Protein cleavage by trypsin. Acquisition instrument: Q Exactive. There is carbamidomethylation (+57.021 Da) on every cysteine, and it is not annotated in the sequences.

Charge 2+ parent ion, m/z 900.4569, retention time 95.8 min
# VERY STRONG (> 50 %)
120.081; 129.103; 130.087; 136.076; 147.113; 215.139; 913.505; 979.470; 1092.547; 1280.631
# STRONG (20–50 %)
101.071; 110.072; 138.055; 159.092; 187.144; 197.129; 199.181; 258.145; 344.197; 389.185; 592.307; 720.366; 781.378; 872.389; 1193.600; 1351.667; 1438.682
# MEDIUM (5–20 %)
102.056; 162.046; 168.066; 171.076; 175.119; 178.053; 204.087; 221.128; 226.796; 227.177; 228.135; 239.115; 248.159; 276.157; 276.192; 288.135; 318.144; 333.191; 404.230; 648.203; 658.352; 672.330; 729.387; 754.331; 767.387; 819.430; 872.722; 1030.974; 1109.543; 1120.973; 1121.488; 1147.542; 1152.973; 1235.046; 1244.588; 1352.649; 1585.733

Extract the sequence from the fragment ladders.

Neutral mass 1798.899 Da (precursor m/z 900.4569, 2+).

Here is the y series, read from the C-terminus and starting from water plus a proton (19.018):
y1 147.113: +128.095 = K
y2 333.191: +186.078 = W
y3 404.230: +71.039 = A
y5 592.307: +188.077 = a gap that fits G + M, or S + T (order open)
y6 720.366: +128.059 = Q
y7 819.430: +99.064 = V
y8 979.470: +160.040 = C(+57.02)
y9 1092.547: +113.077 = L/I
y10 1193.600: +101.053 = T
y11 1280.631: +87.031 = S
y12 1351.667: +71.036 = A
Last y -> MH+ (whole peptide): 448.24 = an unassigned stretch

Partial sequence: (448.24 Da)ASTLCVQ(188.077 Da)AWK. Any L could be I.

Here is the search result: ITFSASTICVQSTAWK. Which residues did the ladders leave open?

ITFS accounts for the 448.24 gap (calc. 448.232).
ST accounts for the 188.077 gap (calc. 188.080).
Calculated mass 1798.892 Da; observed 1798.899 Da.

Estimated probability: 99%
Interpreted peaks: 101.07 = Q immonium; 120.08 = F immonium; 129.10 = y1-H2O; 130.09 = y1-NH3; 147.11 = y1; 159.09 = W immonium; 187.14 = a2; 197.13 = b2-H2O; 215.14 = b2; 228.14 = int(VQ); 333.19 = y2; 344.20 = b3-H2O; 404.23 = y3; 592.31 = y5; 720.37 = y6; 819.43 = y7; 979.47 = y8; 1092.55 = y9; 1193.60 = y10; 1280.63 = y11; 1351.67 = y12